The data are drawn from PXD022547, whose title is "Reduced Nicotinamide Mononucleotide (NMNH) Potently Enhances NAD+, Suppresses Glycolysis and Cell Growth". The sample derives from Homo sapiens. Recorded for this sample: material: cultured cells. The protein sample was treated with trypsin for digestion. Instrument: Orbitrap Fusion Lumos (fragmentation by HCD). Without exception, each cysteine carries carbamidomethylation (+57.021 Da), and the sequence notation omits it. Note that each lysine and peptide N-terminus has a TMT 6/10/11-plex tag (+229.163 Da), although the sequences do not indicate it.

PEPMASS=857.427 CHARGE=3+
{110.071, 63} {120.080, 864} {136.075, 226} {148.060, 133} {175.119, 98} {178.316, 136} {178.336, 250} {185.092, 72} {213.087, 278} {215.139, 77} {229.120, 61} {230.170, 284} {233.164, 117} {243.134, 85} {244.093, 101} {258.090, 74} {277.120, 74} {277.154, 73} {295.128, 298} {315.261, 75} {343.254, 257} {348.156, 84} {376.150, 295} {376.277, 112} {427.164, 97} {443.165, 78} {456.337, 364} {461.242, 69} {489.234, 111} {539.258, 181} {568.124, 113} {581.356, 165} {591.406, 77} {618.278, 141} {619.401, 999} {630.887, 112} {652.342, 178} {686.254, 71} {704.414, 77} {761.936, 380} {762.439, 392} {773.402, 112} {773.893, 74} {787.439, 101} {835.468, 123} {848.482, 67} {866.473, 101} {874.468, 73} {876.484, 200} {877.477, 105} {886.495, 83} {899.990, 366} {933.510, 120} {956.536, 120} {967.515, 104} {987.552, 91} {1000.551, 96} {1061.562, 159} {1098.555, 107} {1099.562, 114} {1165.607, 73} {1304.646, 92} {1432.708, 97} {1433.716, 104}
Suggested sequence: LLYPCGQQDQLPDYLELFE
Confidence in the match: very high
Close rivals: n/a
Share of listed intensity explained: 48%
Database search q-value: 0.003
From protein: SH2 domain-containing protein 4A (SH2D4A, Q9H788)
Protein positions: 436-454
Protein's organism: Homo sapiens
Measured neutral mass: 2569.259 Da
Peak identities: y1 = 148.060 | y2 = 295.128 | b1 = 343.254 | b2 = 456.337 | b3 = 619.401 | b5 = 876.484 | b6 = 933.510 | b7 = 1061.562 | b9 = 1304.646 | b10 = 1432.708 | y2-H2O = 277.120 | a1 = 315.261 | a3 = 591.406 | internal PDY = 376.150 | internal LPDY = 489.234 | internal PDYLE = 618.278 | internal PCGQQD = 686.254 | Imm-F = 120.080 | Imm-Y = 136.075 | intact tag = 230.170 | b10 iso1 = 1433.716